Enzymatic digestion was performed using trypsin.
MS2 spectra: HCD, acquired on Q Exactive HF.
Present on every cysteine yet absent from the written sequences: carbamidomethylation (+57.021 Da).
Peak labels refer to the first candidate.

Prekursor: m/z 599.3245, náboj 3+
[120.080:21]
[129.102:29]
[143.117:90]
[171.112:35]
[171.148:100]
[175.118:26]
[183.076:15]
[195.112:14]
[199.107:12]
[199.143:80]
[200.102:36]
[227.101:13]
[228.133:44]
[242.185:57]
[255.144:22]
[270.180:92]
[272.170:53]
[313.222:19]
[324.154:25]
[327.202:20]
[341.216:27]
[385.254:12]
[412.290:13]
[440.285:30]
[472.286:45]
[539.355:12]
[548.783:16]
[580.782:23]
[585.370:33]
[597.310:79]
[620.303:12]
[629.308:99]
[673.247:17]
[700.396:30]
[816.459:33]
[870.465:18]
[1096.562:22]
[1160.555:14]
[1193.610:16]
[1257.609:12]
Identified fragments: y1 (175.118) | y2 (272.170) | y3 (385.254) | y4 (472.286) | y5 (585.370) | y6 (700.396) | y10 (1160.555) | y10²⁺ (580.782) | y11 (1257.609) | y11²⁺ (629.308) | b2 (199.143) | b3 (270.180) | b6 (539.355) | b11 (1096.562) | y2-NH3 (255.144) | y4-NH3²⁺ (228.133) | y8-CH4SO (870.465) | y10-CH4SO²⁺ (548.783) | y11-CH4SO (1193.610) | y11-CH4SO²⁺ (597.310) | y11-H2O²⁺ (620.303) | a2 (171.148) | a3 (242.185) | internal VA-CO (143.117) | internal VA (171.112) | internal PP (195.112) | internal PE-CO (199.107) | internal PE (227.101) | internal PPE (324.154) | internal VAVG (327.202) | internal AVGL (341.216) | internal PPESM(ox)D (673.247)
Possible sequences: {"VVAVGLPPESM(ox)DLSIPR": "high"}
Theoretical neutral mass: 1794.9550 Da; Mass error: -1.8 ppm; Matched intensity: 86%; Observed mass: 1794.952 Da